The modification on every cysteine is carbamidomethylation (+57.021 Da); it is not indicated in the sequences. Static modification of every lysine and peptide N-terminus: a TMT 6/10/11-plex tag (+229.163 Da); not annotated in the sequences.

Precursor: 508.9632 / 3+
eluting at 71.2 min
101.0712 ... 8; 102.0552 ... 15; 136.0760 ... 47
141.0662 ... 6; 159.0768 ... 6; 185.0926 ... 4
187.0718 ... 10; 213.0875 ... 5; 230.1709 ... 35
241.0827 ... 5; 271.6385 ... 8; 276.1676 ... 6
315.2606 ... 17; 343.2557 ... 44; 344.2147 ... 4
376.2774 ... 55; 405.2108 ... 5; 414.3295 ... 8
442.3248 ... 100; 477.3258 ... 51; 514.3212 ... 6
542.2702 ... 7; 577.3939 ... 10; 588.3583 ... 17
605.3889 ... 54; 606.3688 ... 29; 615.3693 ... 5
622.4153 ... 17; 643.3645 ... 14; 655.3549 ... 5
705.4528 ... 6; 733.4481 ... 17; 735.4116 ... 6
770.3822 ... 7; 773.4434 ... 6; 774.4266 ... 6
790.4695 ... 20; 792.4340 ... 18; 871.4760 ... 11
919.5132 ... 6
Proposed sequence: IVYQGEETK (99%)
Mods: only the fixed ones | Formula: C63[13C]8H115N13[15N]2O21 | Calculated mass: 1523.8601 Da | Precursor error: +5.0 ppm | Share of listed intensity explained: 84% | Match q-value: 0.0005 | From protein: Molybdopterin molybdenumtransferase (Dhaf_4098, B8FTL5) | Order not shown by the fragments: none
Ion assignments:
376.2774: y(1)
477.3258: y(2)
606.3688: y(3)
735.4116: y(4)
792.4340: y(5)
343.2557: b(1)
442.3248: b(2)
605.3889: b(3)
733.4481: b(4)
790.4695: b(5)
919.5132: b(6)
588.3583: y(3)-18
774.4266: y(5)-18
773.4434: b(5)-17
315.2606: a(1)
414.3295: a(2)
577.3939: a(3)
705.4528: a(4)
159.0768: GE-28 internal
187.0718: GE internal
101.0712: imm. Q
102.0552: imm. E
136.0760: imm. Y
230.1709: intact tag

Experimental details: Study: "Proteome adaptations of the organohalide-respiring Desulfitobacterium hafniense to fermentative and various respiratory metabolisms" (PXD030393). Sample source (organism): Desulfitobacterium hafniense DCB-2. Sample conditions: strain: DCB-2; material: cells; extract: OFF-Gel peptide fraction; fraction: 02. The digest was prepared with trypsin. Spectra from Orbitrap Fusion Lumos, fragmentation method HCD.